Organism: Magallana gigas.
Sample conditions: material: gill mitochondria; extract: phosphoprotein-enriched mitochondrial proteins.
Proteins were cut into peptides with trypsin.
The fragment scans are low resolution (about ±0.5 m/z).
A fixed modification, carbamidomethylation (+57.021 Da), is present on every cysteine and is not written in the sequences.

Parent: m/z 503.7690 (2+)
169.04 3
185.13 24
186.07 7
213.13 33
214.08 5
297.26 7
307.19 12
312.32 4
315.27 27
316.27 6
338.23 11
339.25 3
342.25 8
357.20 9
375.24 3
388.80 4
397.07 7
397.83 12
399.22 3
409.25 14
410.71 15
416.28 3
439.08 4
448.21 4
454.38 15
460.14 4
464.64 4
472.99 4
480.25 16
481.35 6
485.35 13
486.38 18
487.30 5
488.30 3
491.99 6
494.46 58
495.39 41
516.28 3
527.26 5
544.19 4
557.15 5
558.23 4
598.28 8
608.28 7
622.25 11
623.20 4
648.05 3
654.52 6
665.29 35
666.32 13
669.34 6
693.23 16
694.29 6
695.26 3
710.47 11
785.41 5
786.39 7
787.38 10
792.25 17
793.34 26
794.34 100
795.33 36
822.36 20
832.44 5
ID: VLEGQAAYR
P(correct): 99%
Mass error: -0.9 ppm
Explained intensity: 52%
Bond coverage: 8 of 8
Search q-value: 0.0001
Residues whose order the peaks leave open: none
Interpreted peaks: 338.23 is y(2), 409.25 is y(3), 480.25 is y(4), 608.28 is y(5), 665.29 is y(6), 794.34 is y(7), 397.83 is y(7)^2, 454.38 is y(8)^2, 213.13 is b(2), 342.25 is b(3), 399.22 is b(4), 527.26 is b(5), 598.28 is b(6), 669.34 is b(7), 832.44 is b(8), 185.13 is a(2), 494.46 is precursor-H2O^2, 481.35 is y(4)+i, 666.32 is y(6)+i, 795.33 is y(7)+i